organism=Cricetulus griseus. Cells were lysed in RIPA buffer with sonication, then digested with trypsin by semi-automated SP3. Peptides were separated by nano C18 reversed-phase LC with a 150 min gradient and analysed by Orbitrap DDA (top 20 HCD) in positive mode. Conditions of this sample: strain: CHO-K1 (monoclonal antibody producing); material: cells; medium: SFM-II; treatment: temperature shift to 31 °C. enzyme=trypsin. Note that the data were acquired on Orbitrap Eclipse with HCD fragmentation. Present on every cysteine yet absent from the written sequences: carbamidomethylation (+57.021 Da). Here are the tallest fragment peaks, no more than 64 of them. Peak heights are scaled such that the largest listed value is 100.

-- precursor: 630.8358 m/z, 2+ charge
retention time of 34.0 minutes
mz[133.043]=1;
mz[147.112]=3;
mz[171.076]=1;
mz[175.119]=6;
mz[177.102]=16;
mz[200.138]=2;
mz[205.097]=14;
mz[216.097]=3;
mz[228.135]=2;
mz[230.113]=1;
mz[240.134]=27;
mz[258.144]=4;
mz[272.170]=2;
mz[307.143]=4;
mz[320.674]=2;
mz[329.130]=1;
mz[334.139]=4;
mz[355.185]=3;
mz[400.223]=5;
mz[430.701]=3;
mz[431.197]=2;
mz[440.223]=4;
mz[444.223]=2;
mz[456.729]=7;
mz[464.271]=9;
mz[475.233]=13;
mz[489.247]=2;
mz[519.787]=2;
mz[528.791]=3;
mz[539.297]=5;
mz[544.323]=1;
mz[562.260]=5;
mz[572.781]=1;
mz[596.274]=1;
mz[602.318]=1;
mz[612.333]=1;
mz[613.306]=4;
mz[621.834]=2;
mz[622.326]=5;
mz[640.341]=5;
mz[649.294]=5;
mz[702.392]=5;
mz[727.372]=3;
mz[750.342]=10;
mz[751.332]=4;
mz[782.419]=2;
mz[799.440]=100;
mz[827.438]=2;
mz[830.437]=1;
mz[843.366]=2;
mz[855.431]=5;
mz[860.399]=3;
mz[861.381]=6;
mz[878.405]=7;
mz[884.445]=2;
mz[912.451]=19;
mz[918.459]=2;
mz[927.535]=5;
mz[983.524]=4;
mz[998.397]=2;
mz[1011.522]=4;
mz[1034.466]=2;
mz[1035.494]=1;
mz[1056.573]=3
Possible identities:
#1 GFEKPSAIQQR: almost certain, 99%
Modified residues: none
Precursor error: -4.1 ppm
Intensity explained: 57%
Observed mass: 1259.657 Da
Residues whose order the peaks leave open: G1-F2, S6-A7
Interpreted peaks:
m/z 799.440: y7
m/z 240.134: internal EK-H2O
m/z 177.102: a2
m/z 205.097: b2
m/z 464.271: y8++
m/z 175.119: y1
m/z 927.535: y8
m/z 622.326: parent-NH3++
m/z 702.392: y6
m/z 400.223: y7++
m/z 258.144: internal EK
m/z 334.139: b3
m/z 528.791: y9++
m/z 1056.573: y9
m/z 621.834: parent-H2O++
m/z 519.787: y9-H2O++
m/z 444.223: b4-H2O
m/z 782.419: y7-NH3
m/z 830.437: b8
m/z 544.323: y4